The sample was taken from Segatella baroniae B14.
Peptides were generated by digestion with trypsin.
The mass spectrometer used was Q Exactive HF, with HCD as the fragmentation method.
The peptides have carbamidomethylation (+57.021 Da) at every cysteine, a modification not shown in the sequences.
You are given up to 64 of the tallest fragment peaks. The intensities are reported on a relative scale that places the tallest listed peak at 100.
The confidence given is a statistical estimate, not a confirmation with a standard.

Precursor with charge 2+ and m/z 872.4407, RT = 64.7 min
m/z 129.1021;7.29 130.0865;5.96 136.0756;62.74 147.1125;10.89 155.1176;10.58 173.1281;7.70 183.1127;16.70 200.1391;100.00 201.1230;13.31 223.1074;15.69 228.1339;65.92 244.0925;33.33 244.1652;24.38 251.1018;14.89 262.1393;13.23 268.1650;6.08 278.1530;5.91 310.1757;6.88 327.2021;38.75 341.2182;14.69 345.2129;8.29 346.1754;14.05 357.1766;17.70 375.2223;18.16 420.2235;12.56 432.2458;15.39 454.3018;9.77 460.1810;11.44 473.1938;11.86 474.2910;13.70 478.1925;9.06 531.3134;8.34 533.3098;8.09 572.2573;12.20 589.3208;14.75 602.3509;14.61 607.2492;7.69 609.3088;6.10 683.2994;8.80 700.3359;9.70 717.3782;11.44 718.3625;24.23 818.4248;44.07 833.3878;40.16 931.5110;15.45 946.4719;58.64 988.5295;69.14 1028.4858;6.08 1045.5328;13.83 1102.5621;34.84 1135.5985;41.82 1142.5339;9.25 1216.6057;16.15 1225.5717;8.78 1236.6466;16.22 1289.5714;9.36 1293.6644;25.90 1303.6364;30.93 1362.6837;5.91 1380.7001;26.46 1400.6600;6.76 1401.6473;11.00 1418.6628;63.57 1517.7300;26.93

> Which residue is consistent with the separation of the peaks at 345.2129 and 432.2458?
The spacing comes out at 87.0329. That corresponds to serine (S), residue mass 87.0320.

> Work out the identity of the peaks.
988.5295 y10; 136.0756 imm(Y); 818.4248 y8; 1135.5985 y11; 327.2021 y3-18; 1380.7001 y14; 1293.6644 y13; 244.1652 y2; 183.1127 b2-18; 1236.6466 y12; 931.5110 y9; 432.2458 y4; 602.3509 y6; 346.1754 b3-18; 201.1230 b2; 717.3782 y7; 147.1125 y1; 1142.5339 b11; 531.3134 y5; 345.2129 y3; 173.1281 a2; 129.1021 y1-18; 130.0865 y1-17; 1362.6837 y14-18

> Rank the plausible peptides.
ISYSGTFGITDAVSTPK, confident, 99%

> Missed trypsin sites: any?
Missed cleavages: none.

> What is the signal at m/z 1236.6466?
The signal at m/z 1236.6466 corresponds to y12, namely the last 12 residues (TFGITDAVSTPK), charge 1+.

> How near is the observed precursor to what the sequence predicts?
Calculated m/z: 872.4436; error: -3.3 ppm.

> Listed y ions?
y1, y2, y3, y4, y5, y6, y7, y8, y9, y10, y11, y12, y13 and y14.